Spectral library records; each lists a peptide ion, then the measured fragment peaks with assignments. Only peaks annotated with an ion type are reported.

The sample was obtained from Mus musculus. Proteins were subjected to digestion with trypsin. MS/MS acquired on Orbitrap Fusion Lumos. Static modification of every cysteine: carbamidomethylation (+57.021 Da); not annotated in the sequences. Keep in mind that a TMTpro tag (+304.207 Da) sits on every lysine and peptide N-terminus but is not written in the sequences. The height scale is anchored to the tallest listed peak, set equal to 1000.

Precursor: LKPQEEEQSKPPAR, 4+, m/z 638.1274
175.118, 295 y1 / 305.214, 895 cleaved tag / 390.302, 126 a1
418.297, 374 b1 / 423.234, 295 y4-NH3 / 425.803, 334 b2++
440.261, 804 y4 / 959.595, 100 y6 / 1087.650, 234 y7
1216.698, 87 y8 / 1333.795, 128 b6 / 1345.735, 127 y9
1474.776, 117 y10 / 1699.889, 1000 y12
ID confidence: confident

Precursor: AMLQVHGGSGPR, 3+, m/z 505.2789
110.071, 631 imm(H) / 155.081, 44 int. GP / 158.092, 46 y1-NH3
175.119, 154 y1 / 195.087, 115 int. HG / 237.134, 47 int. VH
242.149, 29 int. LQ / 255.145, 201 y2-NH3 / 272.171, 48 y2
305.214, 185 cleaved tag / 312.166, 128 y3-NH3 / 329.193, 46 y3
339.141, 43 int. HGGS / 348.256, 109 a1 / 376.251, 609 b1
416.224, 43 y4 / 456.219, 34 y5-NH3 / 473.245, 117 y5
479.296, 92 a2 / 507.291, 1000 b2 / 513.241, 81 y6-NH3
530.267, 896 y6 / 592.380, 119 a3 / 620.375, 521 b3
650.299, 72 y7-NH3 / 667.325, 715 y7 / 720.438, 68 a4
748.433, 412 b4 / 766.393, 228 y8 / 847.501, 63 b5
877.425, 87 y9-NH3 / 894.450, 129 y9 / 1007.534, 106 y10
1138.574, 68 y11
ID confidence: confident

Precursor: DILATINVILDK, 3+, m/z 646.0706
186.123, 72 int. NV-CO / 187.144, 72 int. TI-CO / 214.118, 58 int. NV
215.139, 69 int. TI / 228.134, 118 int. IN / 305.214, 167 cleaved tag
327.202, 39 int. INV / 329.181, 69 int. TIN / 420.240, 184 b1
451.319, 566 y1 / 505.329, 42 a2 / 533.324, 495 b2
566.346, 516 y2 / 618.414, 70 a3 / 679.430, 567 y3
717.445, 637 b4 / 790.501, 39 a5 / 792.513, 278 y4
800.482, 1000 b5-H2O / 818.493, 706 b5 / 891.581, 39 y5
913.566, 277 b6-H2O / 931.576, 63 b6 / 1005.624, 40 y6
1027.609, 62 b7-H2O / 1045.619, 237 b7 / 1144.687, 187 b8
ID confidence: confident

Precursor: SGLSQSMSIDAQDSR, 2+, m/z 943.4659
112.087, 27 imm(R-NH3) / 157.108, 28 y1-H2O / 158.092, 82 y1-NH3
175.119, 276 y1 / 187.071, 29 int. DA / 200.102, 45 int. AQ
216.097, 52 int. SQ / 244.092, 32 int. QD / 244.140, 29 y2-H2O
245.124, 80 y2-NH3 / 262.150, 1000 y2 / 305.214, 97 cleaved tag
315.129, 39 int. DAQ / 360.152, 33 y3-NH3 / 364.251, 24 a1
377.178, 28 y3 / 392.246, 96 b1 / 449.267, 114 b2
488.209, 25 y4-NH3 / 534.356, 64 a3 / 559.246, 34 y5-NH3
562.352, 96 b3 / 576.272, 789 y5 / 649.382, 97 b4
674.272, 31 y6-NH3 / 691.299, 83 y6 / 749.445, 26 a5
777.440, 69 b5 / 804.382, 30 y7 / 864.472, 53 b6
891.414, 54 y8 / 995.513, 31 b7 / 1022.453, 55 y9
1064.530, 34 b8-H2O / 1082.543, 56 b8 / 1109.484, 60 y10
1310.653, 33 b10 / 1324.573, 84 y12 / 1494.680, 62 y14
ID confidence: confident

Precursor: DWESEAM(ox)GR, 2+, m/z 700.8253
112.087, 52 imm(R-NH3) / 158.092, 191 y1-NH3 / 159.091, 82 imm(W)
175.118, 332 y1 / 215.113, 113 y2-NH3 / 232.140, 209 y2
305.214, 267 cleaved tag / 315.177, 69 y3-CH4SO / 386.214, 268 y4-CH4SO
420.240, 335 b1 / 578.325, 60 a2 / 602.288, 304 y6-CH4SO
606.319, 121 b2 / 668.825, 550 parent-CH4SO++ / 707.368, 65 a3
731.332, 54 y7-CH4SO / 735.362, 171 b3 / 804.381, 82 b4-H2O
822.394, 127 b4 / 917.409, 1000 y8-CH4SO / 923.442, 74 a5
951.434, 174 b5 / 981.408, 47 y8 / 994.477, 60 a6
1022.473, 95 b6
ID confidence: confident